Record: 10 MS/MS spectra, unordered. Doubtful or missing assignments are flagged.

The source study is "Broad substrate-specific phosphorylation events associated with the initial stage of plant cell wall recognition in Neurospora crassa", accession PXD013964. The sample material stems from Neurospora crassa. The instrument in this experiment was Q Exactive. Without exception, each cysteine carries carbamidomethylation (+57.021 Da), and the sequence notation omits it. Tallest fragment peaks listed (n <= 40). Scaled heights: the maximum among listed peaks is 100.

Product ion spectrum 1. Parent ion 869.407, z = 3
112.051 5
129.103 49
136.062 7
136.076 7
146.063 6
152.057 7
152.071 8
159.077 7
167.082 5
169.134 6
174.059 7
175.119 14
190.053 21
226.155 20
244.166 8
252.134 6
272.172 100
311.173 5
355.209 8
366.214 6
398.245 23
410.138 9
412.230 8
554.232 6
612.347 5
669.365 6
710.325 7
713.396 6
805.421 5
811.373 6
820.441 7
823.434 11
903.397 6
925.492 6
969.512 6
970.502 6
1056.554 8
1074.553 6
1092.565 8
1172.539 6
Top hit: not identified

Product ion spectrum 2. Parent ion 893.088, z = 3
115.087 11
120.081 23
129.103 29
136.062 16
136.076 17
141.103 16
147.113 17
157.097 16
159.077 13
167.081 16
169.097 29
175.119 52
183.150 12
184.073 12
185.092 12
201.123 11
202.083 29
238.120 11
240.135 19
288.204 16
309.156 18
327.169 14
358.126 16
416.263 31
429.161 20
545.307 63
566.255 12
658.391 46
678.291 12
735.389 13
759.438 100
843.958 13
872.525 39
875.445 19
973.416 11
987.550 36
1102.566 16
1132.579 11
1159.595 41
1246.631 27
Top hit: VGTS(+79.97)PRPESPAASNSGDDLTIEQLR
Probability: 75%
Alternative assignments: VGT(+79.97)SPRPESPAASNSGDDLTIEQLR, probability 15%; VGTSPRPES(+79.97)PAASNSGDDLTIEQLR, probability 5%
Labelled peaks for the first candidate: 175.119: y1 | 288.204: y2 | 416.263: y3 | 545.307: y4 | 658.391: y5 | 759.438: y6 | 872.525: y7 | 987.550: y8 | 1102.566: y9 | 1159.595: y10 | 1246.631: y11 | 157.097: b2 | 678.291: b6 | 240.135: b3-H2O | 327.169: b4-H3PO4 | 973.416: b9-H2O | 1132.579: b12-H3PO4 | 129.103: a2 | 141.103: int PA-CO | 159.077: int GT | 167.081: int SP-H2O | 169.097: int PA | 184.073: int SN-H2O | 185.092: int SP | 202.083: int SN

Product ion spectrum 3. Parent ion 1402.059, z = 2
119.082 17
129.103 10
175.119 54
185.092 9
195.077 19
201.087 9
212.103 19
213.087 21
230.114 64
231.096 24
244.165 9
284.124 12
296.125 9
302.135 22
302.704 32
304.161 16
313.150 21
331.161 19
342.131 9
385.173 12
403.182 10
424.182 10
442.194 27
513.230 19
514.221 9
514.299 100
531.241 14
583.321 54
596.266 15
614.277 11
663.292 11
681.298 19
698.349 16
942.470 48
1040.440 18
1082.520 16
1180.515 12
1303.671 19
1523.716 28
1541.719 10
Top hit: TQTEATSDSYPGTADAS(+79.97)PFDS(+79.97)PLER
Probability: 75%
Alternative assignments: TQTEATSDS(+79.97)YPGTADASPFDS(+79.97)PLER, probability 10%
Labelled peaks for the first candidate: 175.119: y1 | 304.161: y2 | 514.299: y4 | 681.298: y5 | 1040.440: y8 | 230.114: b2 | 331.161: b3 | 531.241: b5 | 583.321: y5-H3PO4 | 663.292: y5-H2O | 698.349: y6-H3PO4 | 942.470: y8-H3PO4 | 212.103: b2-H2O | 213.087: b2-NH3 | 313.150: b3-H2O | 442.194: b4-H2O | 513.230: b5-H2O | 614.277: b6-H2O | 201.087: int EA | 231.096: int TE | 284.124: int TEA-H2O | 302.135: int TEA | 403.182: int TEAT

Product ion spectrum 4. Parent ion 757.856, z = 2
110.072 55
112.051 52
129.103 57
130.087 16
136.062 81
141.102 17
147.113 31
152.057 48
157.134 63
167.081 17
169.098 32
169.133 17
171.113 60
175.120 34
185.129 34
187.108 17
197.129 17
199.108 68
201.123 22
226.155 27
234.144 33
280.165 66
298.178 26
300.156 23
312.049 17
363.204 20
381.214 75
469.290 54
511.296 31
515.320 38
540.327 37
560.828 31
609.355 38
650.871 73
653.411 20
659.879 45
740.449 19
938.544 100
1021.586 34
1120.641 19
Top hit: TPVT(+79.97)PTSIAPS(+79.97)RK
Probability: 98%
Matched intensity: 40% | Order taken from the database: T1-P2, T4-R12
Labelled peaks: 147.113: y1 | 199.108: b2 | 298.178: b3 | 129.103: y1-H2O | 130.087: y1-NH3 | 469.290: y4-H3PO4 | 540.327: y5-H3PO4 | 653.411: y6-H3PO4 | 740.449: y7-H3PO4 | 938.544: y9-H3PO4 | 280.165: b3-H2O | 381.214: b4-H3PO4 | 171.113: a2

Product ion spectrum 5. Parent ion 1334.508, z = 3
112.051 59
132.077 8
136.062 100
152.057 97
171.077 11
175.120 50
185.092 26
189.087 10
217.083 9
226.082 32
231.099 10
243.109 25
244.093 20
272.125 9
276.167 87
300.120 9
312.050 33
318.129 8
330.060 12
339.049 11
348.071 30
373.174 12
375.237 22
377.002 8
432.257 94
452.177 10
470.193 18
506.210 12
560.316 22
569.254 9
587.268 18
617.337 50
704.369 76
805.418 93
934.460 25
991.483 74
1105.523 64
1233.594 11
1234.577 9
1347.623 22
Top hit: not identified

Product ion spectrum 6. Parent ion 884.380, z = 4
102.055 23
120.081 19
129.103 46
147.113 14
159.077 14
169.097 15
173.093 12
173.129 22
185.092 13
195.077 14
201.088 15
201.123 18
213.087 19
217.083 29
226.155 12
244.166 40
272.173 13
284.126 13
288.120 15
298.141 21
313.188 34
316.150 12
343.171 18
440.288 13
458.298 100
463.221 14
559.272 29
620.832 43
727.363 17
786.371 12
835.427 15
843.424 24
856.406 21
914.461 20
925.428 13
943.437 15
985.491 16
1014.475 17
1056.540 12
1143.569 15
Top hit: no peptide assigned

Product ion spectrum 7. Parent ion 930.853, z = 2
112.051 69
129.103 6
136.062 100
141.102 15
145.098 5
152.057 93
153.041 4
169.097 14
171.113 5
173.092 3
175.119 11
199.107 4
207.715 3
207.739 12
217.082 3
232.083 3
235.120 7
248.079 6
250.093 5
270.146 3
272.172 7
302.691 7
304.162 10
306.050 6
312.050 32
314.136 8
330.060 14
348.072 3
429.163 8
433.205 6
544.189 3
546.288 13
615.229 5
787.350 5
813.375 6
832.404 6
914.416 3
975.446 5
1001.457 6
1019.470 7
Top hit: APTDDDES(+79.97)TTSDIEER
Probability: 40%
Alternative assignments: APTDDDESTTS(+79.97)DIEER, probability 25%; APTDDDEST(+79.97)TSDIEER, probability 20%; APTDDDESTT(+79.97)SDIEER, probability 15%
Labelled peaks for the first candidate: 175.119: y1 | 304.162: y2 | 433.205: y3 | 546.288: y4 | 169.097: b2 | 270.146: b3 | 615.229: b6 | 1019.470: y9-H3PO4 | 141.102: a2

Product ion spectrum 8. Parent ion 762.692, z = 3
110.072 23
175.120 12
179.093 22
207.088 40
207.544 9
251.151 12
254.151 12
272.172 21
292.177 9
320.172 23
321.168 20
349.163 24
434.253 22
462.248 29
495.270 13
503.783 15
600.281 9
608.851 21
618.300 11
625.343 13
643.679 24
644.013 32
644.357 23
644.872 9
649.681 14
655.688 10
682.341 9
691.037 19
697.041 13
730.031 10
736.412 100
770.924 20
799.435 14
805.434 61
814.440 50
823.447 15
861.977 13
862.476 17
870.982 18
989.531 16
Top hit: no confident match

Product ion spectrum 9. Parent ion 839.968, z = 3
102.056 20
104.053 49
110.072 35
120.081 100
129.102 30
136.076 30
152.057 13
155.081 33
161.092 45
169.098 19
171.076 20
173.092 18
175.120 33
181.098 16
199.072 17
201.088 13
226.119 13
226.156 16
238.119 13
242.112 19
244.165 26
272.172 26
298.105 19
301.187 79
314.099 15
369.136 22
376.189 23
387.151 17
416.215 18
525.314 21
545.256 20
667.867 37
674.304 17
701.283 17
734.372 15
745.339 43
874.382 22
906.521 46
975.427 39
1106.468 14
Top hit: EADAMS(+79.97)IADT(+79.97)DMMTEAEEDGPK with an M+1 precursor
Probability: 99%
Matched intensity: 44% | Order taken from the database: E1-A2, D3-A4, M5-M12, P21-K22
Labelled peaks: 244.165: y2 | 301.187: y3 | 416.215: y4 | 545.256: y5 | 674.304: y6 | 745.339: y7 | 874.382: y8 | 975.427: y9 | 1106.468: y10 | 201.088: b2 | 387.151: b4 | 129.102: y1-H2O | 226.156: y2-H2O | 298.105: b3-H2O | 369.136: b4-H2O | 102.056: a1 | 173.092: a2 | 104.053: M immonium

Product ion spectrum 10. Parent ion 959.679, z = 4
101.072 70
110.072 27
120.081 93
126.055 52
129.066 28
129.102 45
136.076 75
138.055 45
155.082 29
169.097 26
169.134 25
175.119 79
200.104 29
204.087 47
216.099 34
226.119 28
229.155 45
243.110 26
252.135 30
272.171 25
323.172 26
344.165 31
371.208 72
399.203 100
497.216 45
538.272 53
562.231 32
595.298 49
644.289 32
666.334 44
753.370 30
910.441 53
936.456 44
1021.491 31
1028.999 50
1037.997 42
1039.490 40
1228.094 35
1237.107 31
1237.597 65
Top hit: not identified